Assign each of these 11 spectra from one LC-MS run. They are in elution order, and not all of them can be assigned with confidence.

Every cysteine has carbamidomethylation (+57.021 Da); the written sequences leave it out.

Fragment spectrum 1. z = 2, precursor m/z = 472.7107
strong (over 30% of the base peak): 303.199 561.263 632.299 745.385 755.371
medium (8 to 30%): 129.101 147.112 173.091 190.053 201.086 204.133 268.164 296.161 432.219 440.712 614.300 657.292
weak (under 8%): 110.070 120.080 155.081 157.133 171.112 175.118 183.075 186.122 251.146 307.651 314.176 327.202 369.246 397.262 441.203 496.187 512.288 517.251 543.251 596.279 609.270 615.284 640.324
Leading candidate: [Acetyl]-M[Oxidation]DQDHLK (good)
Calculated mass: 943.4069 Da | Precursor mass error: -0.1 ppm | Explained intensity: 17% | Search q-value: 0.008 | Protein: Dihydroorotate dehydrogenase (quinone), mitochondrial (Dhod, P32748) | Residues: 1-7 | Order taken from the database: D2-Q3, H5-L6
Peaks accounted for:
- 110.070: imm. H
- 129.101: y1-H2O
- 147.112: y1
- 190.053: b1
- 397.262: y3
- 440.712: precursor-CH4SO 2+
- 512.288: y4
- 755.371: y6
Further peaks fit a co-eluting peptide: EAIAEEQR, charge 2, m/z 473.24; its peaks: y1 175.118, b2 201.086, y3 432.219, y4 561.263, y5 632.299, y6 745.385

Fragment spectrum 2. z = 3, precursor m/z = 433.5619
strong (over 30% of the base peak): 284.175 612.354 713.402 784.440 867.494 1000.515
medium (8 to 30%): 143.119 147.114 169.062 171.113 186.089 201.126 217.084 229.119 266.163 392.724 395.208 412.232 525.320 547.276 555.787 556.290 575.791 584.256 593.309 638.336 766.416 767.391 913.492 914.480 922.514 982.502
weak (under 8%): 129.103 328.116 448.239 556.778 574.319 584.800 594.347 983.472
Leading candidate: LGQSEATSLQHK (firm)
Calculated mass: 1297.6626 Da | Precursor mass error: +1.0 ppm | Explained intensity: 71% | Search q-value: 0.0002 | Protein: transketolase (Tkt, Q9VHN7) | Residues: 186-197 | Order taken from the database: none
Peaks accounted for:
- 129.103: y1-H2O
- 143.119: a2
- 147.114: y1
- 171.113: b2
- 186.089: GQ internal
- 201.126: SL internal
- 217.084: SE internal
- 266.163: y2-H2O
- 284.175: y2
- 392.724: y7 2+
- 395.208: y3-NH3
- 412.232: y3
- 448.239: y8-H2O 2+
- 525.320: y4
- 555.787: y10-H2O 2+
- 593.309: y11 2+
- 594.347: y5-H2O
- 612.354: y5
- 713.402: y6
- 784.440: y7
- 913.492: y8
- 982.502: y9-H2O
- 1000.515: y9

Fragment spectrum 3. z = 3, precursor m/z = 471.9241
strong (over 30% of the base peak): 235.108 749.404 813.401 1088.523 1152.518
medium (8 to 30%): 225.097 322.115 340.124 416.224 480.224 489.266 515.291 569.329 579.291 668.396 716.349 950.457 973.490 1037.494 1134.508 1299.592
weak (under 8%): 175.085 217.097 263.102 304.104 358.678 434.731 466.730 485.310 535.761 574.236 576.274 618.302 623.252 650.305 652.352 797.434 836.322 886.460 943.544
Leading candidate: KPETIVEQPASSK (good)
Calculated mass: 1412.7511 Da | Precursor mass error: -0.5 ppm | Explained intensity: 5% | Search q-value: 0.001 | Protein: Otefin (Ote, P20240) | Residues: 167-179 | Order taken from the database: K1-I5, P9-K13
Peaks accounted for:
- 489.266: y5
- 569.329: b5
- 668.396: b6
- 797.434: b7

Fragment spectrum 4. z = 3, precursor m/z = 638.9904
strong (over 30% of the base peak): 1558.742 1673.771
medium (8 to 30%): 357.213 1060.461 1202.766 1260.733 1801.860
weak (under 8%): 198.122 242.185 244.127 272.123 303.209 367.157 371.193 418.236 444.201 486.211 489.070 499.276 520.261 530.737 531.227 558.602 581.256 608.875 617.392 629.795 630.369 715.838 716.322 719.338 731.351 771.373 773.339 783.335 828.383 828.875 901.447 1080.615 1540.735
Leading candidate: no confident match

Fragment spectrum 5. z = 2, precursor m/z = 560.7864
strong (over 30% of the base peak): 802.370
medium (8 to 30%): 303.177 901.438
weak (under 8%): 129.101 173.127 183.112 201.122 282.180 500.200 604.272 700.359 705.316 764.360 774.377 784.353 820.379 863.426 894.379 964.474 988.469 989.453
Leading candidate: GVTVDNM[Oxidation]QIK (good)
Calculated mass: 1119.5594 Da | Precursor mass error: -1.0 ppm | Explained intensity: 9% | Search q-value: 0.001 | Protein: Blanks (blanks, Q9VRL8) | Residues: 131-140 | Order taken from the database: G1-V2, D5-K10
Peaks accounted for:
- 129.101: a2
- 700.359: y6-CH4SO
- 764.360: y6
- 863.426: y7
- 964.474: y8

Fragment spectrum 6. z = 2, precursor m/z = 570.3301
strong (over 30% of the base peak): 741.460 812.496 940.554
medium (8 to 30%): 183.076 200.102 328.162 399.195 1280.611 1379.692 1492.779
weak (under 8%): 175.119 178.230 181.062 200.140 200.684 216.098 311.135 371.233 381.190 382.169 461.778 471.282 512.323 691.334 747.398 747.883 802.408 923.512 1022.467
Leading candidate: AQQAPTALALR (good)
Calculated mass: 1138.6459 Da | Precursor mass error: -0.2 ppm | Explained intensity: 72% | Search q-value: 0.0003 | Protein: Pre-mRNA-splicing regulator female-lethal(2)D (fl(2)d, Q9Y091) | Residues: 162-172 | Order taken from the database: A1-Q2, P5-L10
Peaks accounted for:
- 175.119: y1
- 183.076: b2-NH3
- 200.102: b2
- 311.135: b3-NH3
- 328.162: b3
- 371.233: y7 2+
- 381.190: b4-H2O
- 382.169: b4-NH3
- 399.195: b4
- 461.778: y9-H2O 2+
- 741.460: y7
- 812.496: y8
- 940.554: y9

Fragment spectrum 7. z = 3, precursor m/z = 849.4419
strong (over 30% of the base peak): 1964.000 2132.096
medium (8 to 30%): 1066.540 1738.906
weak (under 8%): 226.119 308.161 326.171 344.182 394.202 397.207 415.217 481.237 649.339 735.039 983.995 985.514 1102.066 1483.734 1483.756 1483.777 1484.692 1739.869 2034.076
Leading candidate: ETLAPAPGAPSAPAAASTPVDKLDGNK (tentative)
Peaks accounted for:
- 226.119: APG internal
- 326.171: b3-H2O
- 344.182: b3
- 397.207: b4-H2O
- 415.217: b4
- 481.237: PGAPSA internal
- 649.339: y13-H2O 2+
- 985.514: y9
- 1066.540: y23 2+
- 1102.066: y24 2+
- 1483.777: y15
- 1738.906: y18
- 1739.869: b20-H2O
- 1964.000: y21
- 2132.096: y23

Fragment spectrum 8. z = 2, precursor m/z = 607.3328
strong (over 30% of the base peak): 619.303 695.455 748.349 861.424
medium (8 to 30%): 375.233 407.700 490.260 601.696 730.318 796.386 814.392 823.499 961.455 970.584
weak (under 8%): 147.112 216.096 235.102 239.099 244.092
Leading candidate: NEFQPIAGPIK (good)
Calculated mass: 1212.6503 Da | Precursor mass error: +0.6 ppm | Explained intensity: 19% | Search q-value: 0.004 | Order taken from the database: N1-E2, P5-I10
Peaks accounted for:
- 147.112: y1
- 216.096: a2
- 244.092: b2
- 695.455: y7
- 823.499: y8
- 970.584: y9

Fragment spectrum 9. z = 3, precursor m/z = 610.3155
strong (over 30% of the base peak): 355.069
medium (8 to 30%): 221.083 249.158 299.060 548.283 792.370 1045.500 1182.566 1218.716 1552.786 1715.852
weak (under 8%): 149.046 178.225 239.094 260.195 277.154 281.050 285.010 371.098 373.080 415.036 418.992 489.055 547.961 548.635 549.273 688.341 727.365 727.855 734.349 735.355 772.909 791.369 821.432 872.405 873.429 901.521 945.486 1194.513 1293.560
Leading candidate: IYVASIHPDLSEEDIK (good)
Calculated mass: 1827.9254 Da | Precursor mass error: -0.4 ppm | Explained intensity: 28% | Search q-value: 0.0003 | Protein: Poly(U)-binding-splicing factor hfp (hfp, Q8T6B9) | Residues: 229-244 | Order taken from the database: A4-I6, P8-E13, I15-K16
Peaks accounted for:
- 249.158: a2
- 260.195: y2
- 277.154: b2
- 727.365: y13 2+
- 727.855: b13 2+
- 1045.500: y9
- 1182.566: y10
- 1552.786: y14
- 1715.852: y15

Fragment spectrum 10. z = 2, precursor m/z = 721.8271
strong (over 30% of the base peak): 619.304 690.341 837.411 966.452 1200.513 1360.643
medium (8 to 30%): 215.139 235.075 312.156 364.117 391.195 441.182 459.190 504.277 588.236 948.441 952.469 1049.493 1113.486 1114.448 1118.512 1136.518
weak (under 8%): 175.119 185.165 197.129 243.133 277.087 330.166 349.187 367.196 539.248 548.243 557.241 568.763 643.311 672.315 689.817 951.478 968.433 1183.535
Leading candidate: ELSM[Oxidation]EFADITDR (firm)
Calculated mass: 1441.6395 Da | Precursor mass error: +0.1 ppm | Explained intensity: 80% | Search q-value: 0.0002 | Protein: NADH dehydrogenase (ubiquinone) 23 kDa subunit (ND-23, Q9VF27) | Residues: 50-61 | Order taken from the database: E1-L2, T10-D11
Peaks accounted for:
- 175.119: y1
- 215.139: a2
- 235.075: SM[Oxidation] internal
- 243.133: b2
- 277.087: M[Oxidation]E internal
- 312.156: b3-H2O
- 330.166: b3
- 364.117: SM[Oxidation]E internal
- 391.195: y3
- 459.190: b4-H2O
- 504.277: y4
- 548.243: y9-H2O 2+
- 557.241: y9 2+
- 588.236: b5-H2O
- 619.304: y5
- 690.341: y6
- 837.411: y7
- 948.441: y8-H2O
- 966.452: y8
- 1049.493: y9-CH4SO
- 1113.486: y9
- 1136.518: y10-CH4SO
- 1200.513: y10

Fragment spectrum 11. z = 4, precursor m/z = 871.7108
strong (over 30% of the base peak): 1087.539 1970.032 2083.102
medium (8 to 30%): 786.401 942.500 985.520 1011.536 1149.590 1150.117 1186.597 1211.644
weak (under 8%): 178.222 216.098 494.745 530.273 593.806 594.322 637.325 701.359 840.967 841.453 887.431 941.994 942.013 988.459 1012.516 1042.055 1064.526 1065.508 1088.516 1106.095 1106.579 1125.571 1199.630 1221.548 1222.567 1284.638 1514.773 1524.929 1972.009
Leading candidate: VPDGYKAEQVVSQLSSDGVLTVSIPKPQAVEDK (good)
Calculated mass: 3482.8144 Da | Precursor mass error: -0.1 ppm | Explained intensity: 75% | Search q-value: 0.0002 | Protein: Heat shock protein 26 (Hsp26, P02517) | Residues: 138-170 | Order taken from the database: V1-Q9, S16-D17, G18-V22, S23-I24, P25-K26, P27-K33
Peaks accounted for:
- 216.098: SQ internal
- 494.745: b9 2+
- 593.806: b11 2+
- 637.325: b12 2+
- 701.359: b13 2+
- 786.401: y7
- 840.967: y16 2+
- 942.013: y18 2+
- 985.520: y19 2+
- 988.459: b9
- 1011.536: y9
- 1042.055: y20 2+
- 1087.539: b10
- 1106.095: y21 2+
- 1149.590: y22 2+
- 1186.597: b11
- 1211.644: y11
- 1514.773: b14
- 1970.032: y19
- 2083.102: y20

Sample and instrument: The analysed material came from Drosophila melanogaster. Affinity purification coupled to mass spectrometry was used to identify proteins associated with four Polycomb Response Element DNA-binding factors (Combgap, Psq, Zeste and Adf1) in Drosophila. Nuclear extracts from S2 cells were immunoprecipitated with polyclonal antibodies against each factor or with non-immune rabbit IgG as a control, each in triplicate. Recorded for this sample: strain: S2 cells; material: nuclear extract; extract: immunoprecipitation eluate. The protein sample was treated with trypsin for digestion. Instrument of acquisition: Orbitrap Fusion Lumos.